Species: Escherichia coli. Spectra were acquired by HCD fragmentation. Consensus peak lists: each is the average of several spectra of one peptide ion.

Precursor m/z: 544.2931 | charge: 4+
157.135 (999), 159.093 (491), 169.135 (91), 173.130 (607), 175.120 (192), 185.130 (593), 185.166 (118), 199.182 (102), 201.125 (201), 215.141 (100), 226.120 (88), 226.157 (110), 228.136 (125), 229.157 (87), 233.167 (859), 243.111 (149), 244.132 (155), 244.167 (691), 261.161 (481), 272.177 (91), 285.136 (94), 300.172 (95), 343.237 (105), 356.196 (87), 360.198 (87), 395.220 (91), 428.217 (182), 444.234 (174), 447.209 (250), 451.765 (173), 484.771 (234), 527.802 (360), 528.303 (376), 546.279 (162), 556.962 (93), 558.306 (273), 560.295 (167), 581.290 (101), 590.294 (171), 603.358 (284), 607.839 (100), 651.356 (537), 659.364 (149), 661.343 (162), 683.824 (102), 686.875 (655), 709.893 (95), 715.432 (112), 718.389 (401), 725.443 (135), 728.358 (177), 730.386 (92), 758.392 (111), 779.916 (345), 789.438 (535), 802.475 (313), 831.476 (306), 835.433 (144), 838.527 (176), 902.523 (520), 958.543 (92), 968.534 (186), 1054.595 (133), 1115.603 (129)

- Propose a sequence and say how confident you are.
  LFLNQWASVFHIKENTAR
Est. probability: 99%

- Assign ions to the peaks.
  159.093 = imm. W, 175.120 = y1, 233.167 = a2, 261.161 = b2, 356.196 = int LNQ, 444.234 = int WASV, 484.771 = y8²⁺, 558.306 = y9²⁺, 590.294 = y5, 607.839 = y10²⁺, 651.356 = y11²⁺, 686.875 = y12²⁺, 718.389 = y6, 779.916 = y13²⁺, 831.476 = y7, 835.433 = y14-NH3²⁺, 968.534 = y8, 1115.603 = y9

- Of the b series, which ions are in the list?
  b2.

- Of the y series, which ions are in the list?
  y1, y5, y6, y7, y8, y9, y10, y11, y12 and y13.

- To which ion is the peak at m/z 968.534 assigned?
  The signal at m/z 968.534 corresponds to y8, namely the last 8 residues (HIKENTAR), charge 1+.